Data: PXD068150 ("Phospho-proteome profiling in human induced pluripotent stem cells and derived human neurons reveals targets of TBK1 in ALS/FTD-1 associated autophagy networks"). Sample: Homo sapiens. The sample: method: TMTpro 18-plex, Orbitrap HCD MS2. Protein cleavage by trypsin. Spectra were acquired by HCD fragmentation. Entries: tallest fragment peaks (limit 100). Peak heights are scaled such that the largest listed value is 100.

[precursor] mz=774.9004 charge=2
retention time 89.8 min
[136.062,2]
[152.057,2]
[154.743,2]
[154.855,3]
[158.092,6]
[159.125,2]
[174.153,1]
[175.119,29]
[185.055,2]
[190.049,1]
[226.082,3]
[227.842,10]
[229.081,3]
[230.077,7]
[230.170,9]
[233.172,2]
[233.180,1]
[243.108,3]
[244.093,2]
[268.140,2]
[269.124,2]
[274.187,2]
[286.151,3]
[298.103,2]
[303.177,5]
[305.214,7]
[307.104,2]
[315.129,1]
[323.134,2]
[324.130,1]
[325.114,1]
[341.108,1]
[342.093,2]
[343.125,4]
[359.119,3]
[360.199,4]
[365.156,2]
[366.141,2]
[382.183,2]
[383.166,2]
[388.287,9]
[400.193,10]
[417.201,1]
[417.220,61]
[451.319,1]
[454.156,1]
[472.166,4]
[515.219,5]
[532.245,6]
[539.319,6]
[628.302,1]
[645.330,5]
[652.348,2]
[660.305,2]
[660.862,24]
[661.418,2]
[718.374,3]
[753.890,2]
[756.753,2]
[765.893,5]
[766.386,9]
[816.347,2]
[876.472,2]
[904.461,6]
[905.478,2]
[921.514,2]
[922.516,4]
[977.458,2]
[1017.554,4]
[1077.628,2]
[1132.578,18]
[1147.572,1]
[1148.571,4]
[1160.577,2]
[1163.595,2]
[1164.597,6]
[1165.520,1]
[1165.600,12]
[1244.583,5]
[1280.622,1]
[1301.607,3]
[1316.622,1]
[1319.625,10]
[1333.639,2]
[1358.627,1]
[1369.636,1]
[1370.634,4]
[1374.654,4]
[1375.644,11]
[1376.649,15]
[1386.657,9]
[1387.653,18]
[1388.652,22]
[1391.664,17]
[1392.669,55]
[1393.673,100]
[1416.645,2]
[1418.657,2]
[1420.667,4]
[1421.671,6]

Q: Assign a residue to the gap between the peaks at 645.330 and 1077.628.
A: Observed 432.298, residue mass 432.302, matched to lysine (K) with a TMTpro tag.

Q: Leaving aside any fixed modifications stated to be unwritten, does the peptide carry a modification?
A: Reportable modification: yes; acetylation on the N-terminus and a TMTpro tag on K5.

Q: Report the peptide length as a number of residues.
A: Residue count: 10.

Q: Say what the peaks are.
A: 175.119 is y1; 303.177 is y2; 417.220 is y3; 532.245 is y4; 645.330 is y5; 1077.628 is y6; 539.319 is y6++; 660.862 is y8++; 718.374 is y9++; 229.081 is b2; 343.125 is b3; 472.166 is b4; 904.461 is b5; 1017.554 is b6; 1132.578 is b7; 158.092 is y1-NH3; 286.151 is y2-NH3; 400.193 is y3-NH3; 515.219 is y4-NH3; 628.302 is y5-NH3; 652.348 is y8-NH3++; 325.114 is b3-H2O; 454.156 is b4-H2O; 315.129 is a3; 876.472 is a5; 765.893 is p-H2O++; 766.386 is p-NH3++; 341.108 is int DNE-H2O; 359.119 is int DNE; 661.418 is int K(+304.21)LD; 305.214 is whole tag

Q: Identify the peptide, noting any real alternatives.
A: (+42.01)-ADNEK(+304.21)LDNQR
P(correct): 99%
Close rivals: none

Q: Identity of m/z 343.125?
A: m/z: 343.125 | Ion: b3 | Description: the first 3 residues (ADN), charge 1+

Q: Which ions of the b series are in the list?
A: b2, b3, b4, b5, b6 and b7.